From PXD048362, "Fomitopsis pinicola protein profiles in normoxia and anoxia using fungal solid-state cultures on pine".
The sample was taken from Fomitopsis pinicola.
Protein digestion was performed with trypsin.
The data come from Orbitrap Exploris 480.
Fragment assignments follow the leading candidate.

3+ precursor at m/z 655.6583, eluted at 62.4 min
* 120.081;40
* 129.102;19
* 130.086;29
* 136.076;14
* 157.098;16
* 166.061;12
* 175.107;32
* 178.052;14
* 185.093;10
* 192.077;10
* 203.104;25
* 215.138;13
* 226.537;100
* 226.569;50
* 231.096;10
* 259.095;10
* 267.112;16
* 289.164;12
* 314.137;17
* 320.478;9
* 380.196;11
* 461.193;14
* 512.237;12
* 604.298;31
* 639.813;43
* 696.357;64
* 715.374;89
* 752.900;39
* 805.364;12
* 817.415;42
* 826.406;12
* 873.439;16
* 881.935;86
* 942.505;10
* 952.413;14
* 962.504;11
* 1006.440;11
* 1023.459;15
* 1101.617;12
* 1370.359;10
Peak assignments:
  136.076 Y immonium
  175.107 a2
  185.093 b2-H2O
  203.104 b2
  231.096 int TE
  259.095 int EE
  289.164 y3
  314.137 b3-H2O
  461.193 b4
  512.237 y9^2
  604.298 y11^2
  639.813 y12^2
  696.357 y13^2
  752.900 y14^2
  817.415 y15^2
  873.439 y16-NH3^2
  881.935 y16^2
  942.505 b9
  1006.440 y9-NH3
  1023.459 y9
Hits:
1. TTEELLAAIDRGNYEGGR [0.90]
PTMs: none
Theoretical neutral mass: 1963.9599 Da
Intensity explained: 51%
Protein: 3'(2'),5'-bisphosphate nucleotidase (DAEQUDRAFT_730435, A0A165MZF8)
Measured neutral mass: 1963.953 Da
Residues the ladder does not order: A8-I9, D10-E15, G16-R18